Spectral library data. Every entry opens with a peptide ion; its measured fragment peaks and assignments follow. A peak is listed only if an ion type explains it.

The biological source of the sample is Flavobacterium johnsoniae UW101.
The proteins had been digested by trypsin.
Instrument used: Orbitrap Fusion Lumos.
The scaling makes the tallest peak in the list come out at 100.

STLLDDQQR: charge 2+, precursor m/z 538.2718
161.092 15 a2
171.076 19 b2-H2O
175.118 39 y1
189.087 20 b2
284.160 47 b3-H2O
431.235 30 y3
546.261 30 y4
661.288 99 y5
774.372 100 y6
887.456 71 y7
Reliability: 99%

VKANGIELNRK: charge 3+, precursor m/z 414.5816
129.102 100 y1-H2O
243.108 12 int ANG
315.179 9 y8+++
417.257 16 y3
470.271 8 b5
507.787 11 y9++
513.278 7 int ELNR
530.340 36 y4
571.832 12 y10++
641.376 8 y5-H2O
642.360 10 y5-NH3
659.383 54 y5
829.486 7 y7
943.531 10 y8
Reliability: 99%

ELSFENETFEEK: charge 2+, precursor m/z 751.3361
129.102 13 y1-H2O
147.112 8 y1
207.112 40 int SF-CO
215.138 100 a2
225.122 16 b2-H2O
235.106 6 int SF
243.133 19 b2
244.092 8 int EN
249.123 6 int TF
258.144 13 y2-H2O
276.155 19 y2
277.118 16 int FE
312.155 25 b3-H2O
364.149 9 int SFE
373.134 6 int ENE
378.165 6 int ETF
387.187 17 y3-H2O
405.197 12 y3
552.266 23 y4
653.314 26 y5
782.355 20 y6
879.371 9 y7-NH3
896.397 48 y7
1007.430 25 y8-H2O
1008.420 10 y8-NH3
1025.439 44 y8
1172.506 21 y9
1241.540 8 y10-H2O
1259.539 52 y10
Reliability: 99%